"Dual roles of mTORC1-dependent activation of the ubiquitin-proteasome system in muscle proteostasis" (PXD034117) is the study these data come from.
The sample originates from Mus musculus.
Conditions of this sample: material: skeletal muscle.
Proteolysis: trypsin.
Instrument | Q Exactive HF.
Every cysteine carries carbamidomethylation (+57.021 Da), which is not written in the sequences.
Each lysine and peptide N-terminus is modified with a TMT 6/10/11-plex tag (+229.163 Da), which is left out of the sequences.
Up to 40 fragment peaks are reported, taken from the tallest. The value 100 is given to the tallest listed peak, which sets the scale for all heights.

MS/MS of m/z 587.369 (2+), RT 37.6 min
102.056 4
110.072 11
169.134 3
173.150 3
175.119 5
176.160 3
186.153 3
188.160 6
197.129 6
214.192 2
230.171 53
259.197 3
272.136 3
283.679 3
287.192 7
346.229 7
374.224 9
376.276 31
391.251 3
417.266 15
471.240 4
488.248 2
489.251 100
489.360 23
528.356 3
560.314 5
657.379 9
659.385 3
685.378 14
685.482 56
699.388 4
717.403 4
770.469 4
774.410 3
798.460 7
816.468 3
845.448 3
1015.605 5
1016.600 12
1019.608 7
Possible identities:
- GSDPVLK, probability 98%
Modified residues: only the fixed ones | Explained intensity: 74% | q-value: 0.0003 | From protein: Selenoprotein F (Selenof, Q9ERR7)
Peaks accounted for: 169.13 (int(PV-CO)); 197.13 (int(PV)); 230.17 (intact tag); 259.20 (a1); 287.19 (b1); 346.23 (a2); 374.22 (b2); 376.28 (y1); 471.24 (b3-H2O); 489.25 (b3); 489.36 (y2); 657.38 (a5); 685.38 (b5); 685.48 (y4); 798.46 (b6)